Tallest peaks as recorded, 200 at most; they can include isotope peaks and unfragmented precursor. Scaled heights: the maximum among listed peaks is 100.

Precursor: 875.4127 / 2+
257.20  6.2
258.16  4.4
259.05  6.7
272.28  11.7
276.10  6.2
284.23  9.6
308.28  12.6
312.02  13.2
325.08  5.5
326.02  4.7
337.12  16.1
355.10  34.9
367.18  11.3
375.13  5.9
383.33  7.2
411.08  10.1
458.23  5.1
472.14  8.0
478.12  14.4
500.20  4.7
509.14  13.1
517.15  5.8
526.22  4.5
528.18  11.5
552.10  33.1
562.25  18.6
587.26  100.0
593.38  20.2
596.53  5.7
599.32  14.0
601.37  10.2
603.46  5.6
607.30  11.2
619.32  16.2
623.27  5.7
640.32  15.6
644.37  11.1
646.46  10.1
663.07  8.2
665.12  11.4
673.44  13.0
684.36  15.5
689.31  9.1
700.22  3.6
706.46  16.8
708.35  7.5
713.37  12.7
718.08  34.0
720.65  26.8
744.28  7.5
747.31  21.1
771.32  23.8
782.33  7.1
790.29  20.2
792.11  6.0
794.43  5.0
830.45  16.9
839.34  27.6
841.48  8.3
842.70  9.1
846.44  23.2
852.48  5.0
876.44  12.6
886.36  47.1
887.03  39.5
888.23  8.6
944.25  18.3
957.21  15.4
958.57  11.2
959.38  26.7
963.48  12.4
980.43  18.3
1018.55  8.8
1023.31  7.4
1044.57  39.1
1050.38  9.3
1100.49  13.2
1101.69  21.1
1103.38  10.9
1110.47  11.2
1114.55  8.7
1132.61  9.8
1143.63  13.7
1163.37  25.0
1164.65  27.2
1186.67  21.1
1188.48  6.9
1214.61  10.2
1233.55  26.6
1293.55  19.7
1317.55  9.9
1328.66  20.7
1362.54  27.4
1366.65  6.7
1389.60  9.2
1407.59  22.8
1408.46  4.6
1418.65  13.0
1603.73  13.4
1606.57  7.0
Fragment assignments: 619.32 y5+, 1050.38 y10+, 526.22 y10++, 1407.59 y13+ +EDL, 782.33 y14++ +R, 472.14 b3+ +WRE, 587.26 b4+ +D, 700.22 b5+ +L, 771.32 b6+ +A, 886.36 b7+ +D, 1044.57 b9+ +AS, 1603.73 b14+, 257.20 y2-H2O+, 500.20 y4-H2O+, 689.31 y6-NH3+, 1389.60 y13-H2O+, 325.08 b2-H2O+, 1214.61 b11-H2O+, 1408.46 y13+ 13C
Best hit: WREDLADASSTENQK - almost certain, 99%
Formula: C72H112N22O29; Precursor error: +8.2 ppm; Cleavages seen: 10 of 14; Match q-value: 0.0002; Protein: ATP synthase F1 subunit gamma protein, putative (CGC20_21900, A0A3S7WWT4); Protein positions: 181-195; Species: Leishmania donovani; Measured neutral mass: 1748.811 Da

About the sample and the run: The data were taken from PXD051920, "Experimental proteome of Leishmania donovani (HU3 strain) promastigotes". The sample was obtained from Leishmania donovani. Deep proteome profiling of Leishmania donovani HU3 promastigotes used for proteogenomic re-annotation of the genome, including new protein-coding genes, N-terminal extensions and post-translational modifications. A single cultured sample was digested by different procedures (S-Trap or in-gel, trypsin or chymotrypsin) and analysed by LC-MS/MS; there are no experimental groups. Experimental condition: strain: HU3; material: promastigote cells; time: mid-logarithmic growth phase; medium: RPMI with 10% fetal bovine serum and hemin. Proteins were proteolysed with trypsin. These spectra were measured on LTQ Orbitrap Velos. The fragment scans are low resolution (about ±0.5 m/z).